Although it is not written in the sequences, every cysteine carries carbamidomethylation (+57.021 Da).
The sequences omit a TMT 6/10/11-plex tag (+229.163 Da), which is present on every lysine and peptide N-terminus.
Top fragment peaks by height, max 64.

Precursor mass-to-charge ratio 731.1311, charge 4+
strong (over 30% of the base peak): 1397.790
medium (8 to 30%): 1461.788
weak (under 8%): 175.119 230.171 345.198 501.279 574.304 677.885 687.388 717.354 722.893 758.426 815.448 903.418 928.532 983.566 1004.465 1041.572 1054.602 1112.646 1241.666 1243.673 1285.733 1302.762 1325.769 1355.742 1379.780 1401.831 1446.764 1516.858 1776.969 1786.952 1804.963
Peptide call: IISANGCKVDNSSLTGESEPQTR (probable, 90%)
Modifications: only the fixed ones
Molecular formula: C115[13C]8H207N33[15N]2O44S
Theoretical neutral mass: 2920.4966 Da
Mass error: -0.4 ppm
Cleavages seen: 9 of 22
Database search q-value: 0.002
Taxon: Homo sapiens
Precursor neutral mass: 2920.495 Da
Fragment assignments: 175.12 (y1), 230.17 (whole tag), 501.28 (y4), 717.35 (y6), 903.42 (y8), 1004.47 (y9), 1285.73 (b8-NH3), 1302.76 (b8), 1401.83 (b9), 1516.86 (b10), 1776.97 (a13), 1786.95 (b13-H2O), 1804.96 (b13)

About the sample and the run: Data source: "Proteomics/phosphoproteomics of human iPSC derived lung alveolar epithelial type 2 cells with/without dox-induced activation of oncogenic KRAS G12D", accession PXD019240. In terms of species, the sample is from Homo sapiens. The sample: strain: iPSC line with NKX2-1 GFP and SFTPC tdTomato reporters; material: iPSC-derived alveolar epithelial type 2 cells; genotype: doxycycline-inducible KRAS G12D in AAVS1; extract: whole proteome; tmt mix: doxycycline vs vehicle. For digestion, trypsin was used. MS/MS acquired on Q Exactive HF-X. These are deconvoluted peaks, so an ion of higher charge, the precursor included, can appear at its 1+ m/z.